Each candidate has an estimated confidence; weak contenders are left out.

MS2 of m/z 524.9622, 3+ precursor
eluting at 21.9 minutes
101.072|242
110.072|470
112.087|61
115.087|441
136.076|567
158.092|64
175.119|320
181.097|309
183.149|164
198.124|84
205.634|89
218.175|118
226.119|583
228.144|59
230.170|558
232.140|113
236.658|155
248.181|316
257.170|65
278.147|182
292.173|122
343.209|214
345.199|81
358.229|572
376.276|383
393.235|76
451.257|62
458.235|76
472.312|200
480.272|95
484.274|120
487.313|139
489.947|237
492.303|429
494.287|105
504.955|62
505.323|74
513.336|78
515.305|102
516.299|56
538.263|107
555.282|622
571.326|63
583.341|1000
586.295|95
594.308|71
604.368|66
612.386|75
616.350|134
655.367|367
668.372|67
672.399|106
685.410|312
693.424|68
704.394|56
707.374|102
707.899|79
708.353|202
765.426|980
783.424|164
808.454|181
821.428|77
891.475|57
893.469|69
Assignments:
- y1 +R, 175.119
- y2 +G, 232.140
- y3++ +E, 181.097
- y4 +P, 458.235
- y5 +P, 555.282
- y5++, 278.147
- y6 +L, 668.372
- y7 +P, 765.426
- b1 +(tmt)-Q, 358.229
- b3 +PQ, 583.341
- b5 +PQ, 808.454
- y1-NH3, 158.092
- y5-NH3, 538.263
- immonium Q, 101.072
- immonium R-NH3, 112.087
- tag ion, 230.170
Best hit: (tmt)-QPQPQPLPPEGR - 99%
Modifications: a TMT 6/10/11-plex tag on the N-terminus
Chemical formula: C67[13C]4H114N19[15N]O20
Calculated monoisotopic mass: 1571.8623 Da
Explained intensity: 41%
Backbone bonds with an ion: 9 of 11
Species: Rattus norvegicus

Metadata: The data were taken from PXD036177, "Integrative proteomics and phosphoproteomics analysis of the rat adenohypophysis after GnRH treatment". The sample under study is from Rattus norvegicus. The proteins had been digested by trypsin. Measured on Q Exactive HF (HCD).